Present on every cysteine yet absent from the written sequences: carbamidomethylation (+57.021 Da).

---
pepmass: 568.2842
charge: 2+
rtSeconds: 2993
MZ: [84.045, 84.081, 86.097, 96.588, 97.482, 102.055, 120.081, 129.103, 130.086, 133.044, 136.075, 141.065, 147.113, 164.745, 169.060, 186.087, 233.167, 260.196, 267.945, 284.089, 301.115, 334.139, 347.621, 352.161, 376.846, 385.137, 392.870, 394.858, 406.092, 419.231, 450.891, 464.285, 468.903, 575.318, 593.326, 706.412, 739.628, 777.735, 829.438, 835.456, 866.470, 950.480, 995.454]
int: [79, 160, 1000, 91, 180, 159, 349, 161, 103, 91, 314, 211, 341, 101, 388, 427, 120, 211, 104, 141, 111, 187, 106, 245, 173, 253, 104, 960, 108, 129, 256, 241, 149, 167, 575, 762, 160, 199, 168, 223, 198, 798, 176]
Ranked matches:
#1 ANDEIEGFIK (prob. 99%)
Chemical formula: C50H78N12O18
Error: -1.6 ppm
Intensity explained: 59%
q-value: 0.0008
Measured neutral mass: 1134.554 Da
Ion assignments: 84.045 = Imm-E-H2O, 84.081 = Imm-K-NH3, 86.097 = Imm-L/I, 102.055 = Imm-E, 120.081 = Imm-F, 129.103 = y1-H2O, 130.086 = y1-NH3, 147.113 = y1, 169.060 = b2-NH3, 186.087 = b2, 260.196 = y2, 284.089 = b3-NH3, 301.115 = b3, 334.139 = int. EGF, 464.285 = y4, 575.318 = y5-H2O, 593.326 = y5, 706.412 = y6, 835.456 = y7, 950.480 = y8

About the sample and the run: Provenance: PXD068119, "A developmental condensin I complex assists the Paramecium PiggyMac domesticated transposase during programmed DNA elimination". Taxonomy: Paramecium tetraurelia. Protease for the digest: trypsin. Run on timsTOF Pro 2.